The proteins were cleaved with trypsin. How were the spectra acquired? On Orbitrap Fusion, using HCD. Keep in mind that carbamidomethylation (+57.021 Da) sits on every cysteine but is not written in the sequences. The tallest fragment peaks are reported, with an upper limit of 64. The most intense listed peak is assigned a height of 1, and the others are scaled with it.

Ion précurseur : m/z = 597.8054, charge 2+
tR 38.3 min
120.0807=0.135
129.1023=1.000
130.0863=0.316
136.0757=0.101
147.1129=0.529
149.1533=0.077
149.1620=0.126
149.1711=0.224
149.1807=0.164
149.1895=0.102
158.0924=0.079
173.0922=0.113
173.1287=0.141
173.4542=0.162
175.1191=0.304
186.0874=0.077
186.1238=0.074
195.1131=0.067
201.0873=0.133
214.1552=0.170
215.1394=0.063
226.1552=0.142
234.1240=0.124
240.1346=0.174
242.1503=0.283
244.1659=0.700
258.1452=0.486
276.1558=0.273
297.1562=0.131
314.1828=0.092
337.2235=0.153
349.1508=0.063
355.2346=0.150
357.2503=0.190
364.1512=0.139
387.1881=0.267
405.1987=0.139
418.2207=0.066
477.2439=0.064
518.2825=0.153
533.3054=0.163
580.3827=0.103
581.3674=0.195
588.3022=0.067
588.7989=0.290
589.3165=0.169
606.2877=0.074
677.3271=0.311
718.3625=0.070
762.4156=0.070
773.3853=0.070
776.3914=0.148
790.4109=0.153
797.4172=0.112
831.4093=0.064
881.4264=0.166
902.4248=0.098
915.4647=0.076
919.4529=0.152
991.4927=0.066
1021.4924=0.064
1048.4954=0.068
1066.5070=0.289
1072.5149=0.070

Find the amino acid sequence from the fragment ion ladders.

The precursor m/z of 597.8054 at charge 2+ translates to a neutral mass of 1193.596 Da.

From the C-terminus, the y series, with water plus one proton (19.018) as its origin:
y1 147.1129: +128.0951 = K
y2 276.1558: +129.0429 = E
y3 405.1987: +129.0429 = E
y4 518.2825: +113.0838 = L/I
y5 589.3165: +71.0340 = A
y6 718.3625: +129.0460 = E
y7 881.4264: +163.0639 = Y
y9 1066.5070: +185.0806 = a gap that fits A + N, or G + Q (order open)
From the last y ion up to MH+: 128.10 = K

b series (read from the N-terminus; start 1.007, a proton):
b2 186.1238: +185.1165 = a gap that fits G + K (order open)
b3 314.1828: +128.0590 = Q
b4 477.2439: +163.0611 = Y
b5 606.2877: +129.0438 = E
b6 677.3271: +71.0394 = A
b7 790.4109: +113.0838 = L/I
b8 919.4529: +129.0420 = E
b9 1048.4954: +129.0425 = E
From the end of the b ladder to the whole peptide (MH+, less water): 128.10 = K

The complement of y 1066.5070 lies 57.02 from b 186.1238: G

Match: KGQYEALEEK, calculated mass 1193.593 Da. The masses do not tell L from I, so that choice is not read from the ladders.

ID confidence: 99%
Annotation: y1-H2O at 129.1023 | y1-NH3 at 130.0863 | Y immonium at 136.0757 | y1 at 147.1129 | int GQ-CO at 158.0924 | int EA-CO at 173.0922 | int GQ at 186.0874 | b2 at 186.1238 | int EA at 201.0873 | y2-H2O at 258.1452 | y2 at 276.1558 | b3-NH3 at 297.1562 | b3 at 314.1828 | int GQY at 349.1508 | int YEA at 364.1512 | y3-H2O at 387.1881 | y3 at 405.1987 | b4 at 477.2439 | y4 at 518.2825 | precursor-H2O++ at 588.7989 | y5 at 589.3165 | b5 at 606.2877 | b6 at 677.3271 | y6 at 718.3625 | a7 at 762.4156 | b7-NH3 at 773.3853 | b7 at 790.4109 | y7 at 881.4264 | b8-NH3 at 902.4248 | b8 at 919.4529 | b9 at 1048.4954 | y9 at 1066.5070
Likely interfering peptide: NFRNEGISTR, 2+, precursor 597.30. Ions: y1 at 175.1191 | b3 at 418.2207 | y5 at 533.3054 | y7 at 776.3914 | b7 at 831.4093